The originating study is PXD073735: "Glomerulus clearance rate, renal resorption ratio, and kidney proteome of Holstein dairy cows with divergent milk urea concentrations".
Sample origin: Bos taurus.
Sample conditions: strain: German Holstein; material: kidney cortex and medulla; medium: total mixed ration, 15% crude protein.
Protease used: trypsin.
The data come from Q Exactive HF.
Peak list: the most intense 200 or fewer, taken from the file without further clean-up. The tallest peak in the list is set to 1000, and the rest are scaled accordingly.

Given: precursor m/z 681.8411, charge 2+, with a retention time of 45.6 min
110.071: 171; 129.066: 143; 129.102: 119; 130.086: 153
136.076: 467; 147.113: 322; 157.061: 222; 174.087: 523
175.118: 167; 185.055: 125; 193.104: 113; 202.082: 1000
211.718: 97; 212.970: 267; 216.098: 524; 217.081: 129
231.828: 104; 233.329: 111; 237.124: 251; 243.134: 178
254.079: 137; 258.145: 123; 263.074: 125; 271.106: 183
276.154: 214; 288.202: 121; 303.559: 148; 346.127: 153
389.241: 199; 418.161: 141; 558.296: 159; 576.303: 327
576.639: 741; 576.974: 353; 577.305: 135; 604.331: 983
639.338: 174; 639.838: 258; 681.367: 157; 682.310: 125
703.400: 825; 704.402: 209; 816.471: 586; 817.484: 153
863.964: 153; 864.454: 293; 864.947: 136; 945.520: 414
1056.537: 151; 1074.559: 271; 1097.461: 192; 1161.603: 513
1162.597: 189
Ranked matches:
1. NSSEELVSQLEK, 0.99
PTMs: none
Chemical formula: C56H95N15O24
Calculated mass: 1361.6674 Da
Precursor mass error: +0.2 ppm
Intensity explained: 58%
Protein's organism: Bos taurus
Observed mass: 1361.668 Da
Peak assignments: 147.113 is y_1+ | 276.154 is y_2+ | 389.241 is y_3+ | 604.331 is y_5+ | 703.400 is y_6+ | 816.471 is y_7+ | 945.520 is y_8+ | 1074.559 is y_9+ | 1161.603 is y_10+ | 202.082 is b_2+ | 418.161 is b_4+ | 129.102 is y_1-H2O+ | 130.086 is y_1-NH3+ | 258.145 is y_2-H2O+ | 1056.537 is y_9-H2O+ | 185.055 is b_2-NH3+ | 271.106 is b_3-H2O+ | 174.087 is a_2+ | 216.098 is internal SQ | 217.081 is internal SE | 243.134 is internal EL | 346.127 is internal SEE | 704.402 is y_6+ isotope | 1162.597 is y_10+ isotope